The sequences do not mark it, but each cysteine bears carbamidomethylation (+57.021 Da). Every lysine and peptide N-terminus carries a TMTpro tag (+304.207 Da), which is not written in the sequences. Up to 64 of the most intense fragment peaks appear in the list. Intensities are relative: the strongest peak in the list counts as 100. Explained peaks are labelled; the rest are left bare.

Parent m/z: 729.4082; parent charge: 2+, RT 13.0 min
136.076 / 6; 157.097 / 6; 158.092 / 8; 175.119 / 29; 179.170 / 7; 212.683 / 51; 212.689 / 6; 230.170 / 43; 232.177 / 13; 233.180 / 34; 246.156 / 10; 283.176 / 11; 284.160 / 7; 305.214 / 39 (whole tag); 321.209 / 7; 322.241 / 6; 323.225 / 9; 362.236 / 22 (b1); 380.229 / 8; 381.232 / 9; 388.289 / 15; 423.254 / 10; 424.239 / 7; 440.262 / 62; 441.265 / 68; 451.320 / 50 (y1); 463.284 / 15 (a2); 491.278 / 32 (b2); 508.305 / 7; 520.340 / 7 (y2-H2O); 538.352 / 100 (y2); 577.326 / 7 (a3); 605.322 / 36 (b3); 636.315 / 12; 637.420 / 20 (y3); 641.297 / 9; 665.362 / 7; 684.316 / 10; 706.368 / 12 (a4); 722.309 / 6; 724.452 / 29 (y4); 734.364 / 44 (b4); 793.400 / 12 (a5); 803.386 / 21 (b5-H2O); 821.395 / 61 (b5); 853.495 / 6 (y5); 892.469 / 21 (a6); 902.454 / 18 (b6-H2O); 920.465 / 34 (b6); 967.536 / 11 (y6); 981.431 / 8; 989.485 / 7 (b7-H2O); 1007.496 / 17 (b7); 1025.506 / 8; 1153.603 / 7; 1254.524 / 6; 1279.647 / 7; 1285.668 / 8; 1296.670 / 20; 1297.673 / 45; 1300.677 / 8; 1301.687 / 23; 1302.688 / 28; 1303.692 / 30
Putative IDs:
- GENESVSK	0.99
Monoisotopic mass: 1456.8019 Da
Mass error: -0.0 ppm
Share of listed intensity explained: 48%
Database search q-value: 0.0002
Measured neutral mass: 1456.802 Da
Stretches of unproven order: none

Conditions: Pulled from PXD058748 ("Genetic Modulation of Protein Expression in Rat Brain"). The biological material was derived from Rattus norvegicus. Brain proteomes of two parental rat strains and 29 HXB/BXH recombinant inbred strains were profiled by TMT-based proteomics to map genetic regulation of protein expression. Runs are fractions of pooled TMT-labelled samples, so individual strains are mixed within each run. Sample conditions: material: whole brain. Peptides were generated by digestion with trypsin. Fragmentation: HCD; instrument: Orbitrap Fusion.